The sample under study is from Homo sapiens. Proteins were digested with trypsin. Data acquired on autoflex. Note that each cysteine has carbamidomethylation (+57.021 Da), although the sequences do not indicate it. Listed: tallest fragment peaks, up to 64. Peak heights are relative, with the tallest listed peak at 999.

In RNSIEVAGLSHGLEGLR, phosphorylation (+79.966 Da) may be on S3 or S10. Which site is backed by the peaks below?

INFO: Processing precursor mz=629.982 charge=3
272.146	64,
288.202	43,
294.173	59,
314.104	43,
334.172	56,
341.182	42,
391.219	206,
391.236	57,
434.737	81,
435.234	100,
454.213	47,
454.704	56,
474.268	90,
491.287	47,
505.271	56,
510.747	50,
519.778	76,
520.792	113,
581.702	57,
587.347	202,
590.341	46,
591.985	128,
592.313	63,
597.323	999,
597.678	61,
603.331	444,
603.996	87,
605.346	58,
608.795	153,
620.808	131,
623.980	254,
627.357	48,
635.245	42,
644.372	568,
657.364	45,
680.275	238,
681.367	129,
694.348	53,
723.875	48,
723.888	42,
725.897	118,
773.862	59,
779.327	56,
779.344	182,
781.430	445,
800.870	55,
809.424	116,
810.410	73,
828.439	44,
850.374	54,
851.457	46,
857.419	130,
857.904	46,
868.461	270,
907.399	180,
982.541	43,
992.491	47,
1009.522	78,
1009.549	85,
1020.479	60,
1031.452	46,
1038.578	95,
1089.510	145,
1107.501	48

When tested against b5 at 680.275, b6 at 779.344 and y8 at 868.461, the placement at S3 holds and the placement at S10 does not. site: S3 | peptide: RNS[+79.9663]IEVAGLSHGLEGLR.

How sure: very high
Annotation: y2 288.202, y4 474.268, y5 587.347, y5^2 294.173, y6 644.372, y7 781.430, y7^2 391.219, y8 868.461, y8^2 434.737, y9^2 491.287, y10 1038.578, y10^2 519.778, y14^2 725.897, b5 680.275, b6 779.344, b7 850.374, b8 907.399, b8^2 454.213, b9 1020.479, b9^2 510.747, b10 1107.501, b15^2 800.870, b16^2 857.419, y6-NH3 627.357, y16-NH3^2 857.904, b6-H3PO4 681.367, b6-H3PO4^2 341.182, b8-H3PO4 809.424, b10-H3PO4 1009.549, b10-H2O 1089.510, b10-H3PO4^2 505.271, a9 992.491, precursor-H3PO4^3 597.323, precursor-H2O^3 623.980